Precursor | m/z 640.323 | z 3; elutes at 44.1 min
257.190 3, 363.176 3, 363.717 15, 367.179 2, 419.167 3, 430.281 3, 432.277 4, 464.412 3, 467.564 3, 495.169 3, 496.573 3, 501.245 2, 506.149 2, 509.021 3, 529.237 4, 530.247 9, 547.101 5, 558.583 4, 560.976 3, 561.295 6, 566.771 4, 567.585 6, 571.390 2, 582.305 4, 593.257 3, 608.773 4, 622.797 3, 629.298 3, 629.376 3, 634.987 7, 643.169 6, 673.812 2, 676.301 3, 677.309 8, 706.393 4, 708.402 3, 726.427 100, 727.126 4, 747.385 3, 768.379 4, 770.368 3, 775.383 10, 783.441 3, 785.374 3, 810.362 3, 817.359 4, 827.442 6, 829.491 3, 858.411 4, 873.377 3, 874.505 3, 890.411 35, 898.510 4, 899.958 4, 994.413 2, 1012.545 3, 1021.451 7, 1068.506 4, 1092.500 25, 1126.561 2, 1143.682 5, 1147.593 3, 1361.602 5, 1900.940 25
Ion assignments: 430.281 -> y4 | 629.376 -> y6 +AQ | 726.427 -> y7 +P | 363.717 -> y7++ | 898.510 -> y9 +AT | 529.237 -> b4 | 676.301 -> b5 +F | 775.383 -> b6 +V | 890.411 -> b7 +D | 1021.451 -> b8 +M | 1092.500 -> b9 +A | 1361.602 -> b12 +TPA | 1126.561 -> y11-H2O | 768.379 -> y14-H2O++ | 501.245 -> a4 | 747.385 -> a6
Best hit: DHLYFVDMATPAQAALR 99%
Mods: none
Chemical formula: C86H131N23O25S
Calculated monoisotopic mass: 1917.9407 Da
Bond coverage: 10 of 16
From protein: Porin (Fjoh_1926, A5FIK3)
Location: 480-496
Organism: Flavobacterium johnsoniae
Measured neutral mass: 1917.947 Da
Order not shown by the fragments: D1-Y4, A14-R17

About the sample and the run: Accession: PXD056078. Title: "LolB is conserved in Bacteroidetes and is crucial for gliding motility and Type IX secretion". Sample species: Flavobacterium johnsoniae. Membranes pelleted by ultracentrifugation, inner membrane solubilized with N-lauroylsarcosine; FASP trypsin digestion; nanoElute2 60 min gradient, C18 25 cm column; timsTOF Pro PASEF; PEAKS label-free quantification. The digestion used trypsin. The instrument used was timsTOF Pro.